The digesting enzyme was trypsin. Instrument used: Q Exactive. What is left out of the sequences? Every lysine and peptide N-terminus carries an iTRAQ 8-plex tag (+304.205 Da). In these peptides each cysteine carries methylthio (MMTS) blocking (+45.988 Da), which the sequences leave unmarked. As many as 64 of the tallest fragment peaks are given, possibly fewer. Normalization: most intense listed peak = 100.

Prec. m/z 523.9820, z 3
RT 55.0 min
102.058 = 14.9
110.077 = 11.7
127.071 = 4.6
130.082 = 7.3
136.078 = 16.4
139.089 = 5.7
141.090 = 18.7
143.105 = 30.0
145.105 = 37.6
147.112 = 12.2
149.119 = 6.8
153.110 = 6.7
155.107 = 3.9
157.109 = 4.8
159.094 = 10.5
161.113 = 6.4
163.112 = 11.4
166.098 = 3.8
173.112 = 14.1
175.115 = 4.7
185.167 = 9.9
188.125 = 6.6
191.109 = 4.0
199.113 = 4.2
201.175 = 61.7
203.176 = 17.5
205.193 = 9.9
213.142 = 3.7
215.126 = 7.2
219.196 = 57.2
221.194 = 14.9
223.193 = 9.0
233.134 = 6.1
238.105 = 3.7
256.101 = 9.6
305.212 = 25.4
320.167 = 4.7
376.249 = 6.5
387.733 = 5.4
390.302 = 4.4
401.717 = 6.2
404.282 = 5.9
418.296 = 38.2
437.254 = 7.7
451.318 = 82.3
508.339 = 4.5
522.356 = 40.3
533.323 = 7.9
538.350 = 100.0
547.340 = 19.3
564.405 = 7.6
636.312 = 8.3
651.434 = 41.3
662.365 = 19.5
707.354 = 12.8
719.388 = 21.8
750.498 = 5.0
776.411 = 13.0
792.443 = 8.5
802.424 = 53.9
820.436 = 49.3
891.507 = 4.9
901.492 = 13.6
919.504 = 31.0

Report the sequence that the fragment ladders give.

The precursor ion (m/z 523.9820, charge 3+) has a neutral mass of 1568.924 Da.

The y-ion series, read from the C-terminus, with a start of 19.018 (water plus a proton):
y1 451.318: +432.300 = K(+304.21)
y2 538.350: +87.032 = S
y3 651.434: +113.084 = L/I
y4 750.498: +99.064 = V
Delta (MH+ - last y): 819.43 = unidentified residues

Starting from a proton (1.007), the b series reads from the N-terminus:
b1 418.296: +417.289 = L/I with the terminal +304.21
b2 547.340: +129.044 = E
b3 662.365: +115.025 = D
b4 719.388: +57.023 = G
b5 820.436: +101.048 = T
b6 919.504: +99.068 = V
Last b ion to MH+ minus water: 632.42 = unidentified residues

The match is the peptide LEDGTVISK. Its calculated mass is 1568.923 Da. Note that the steps do not separate L from I.

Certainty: 0.99
Matched peaks: 305.21 is whole tag, 390.30 is a1, 418.30 is b1, 451.32 is y1, 538.35 is y2, 547.34 is b2, 651.43 is y3, 662.37 is b3, 719.39 is b4, 750.50 is y4, 792.44 is a5, 802.42 is b5-H2O, 820.44 is b5, 891.51 is a6, 901.49 is b6-H2O, 919.50 is b6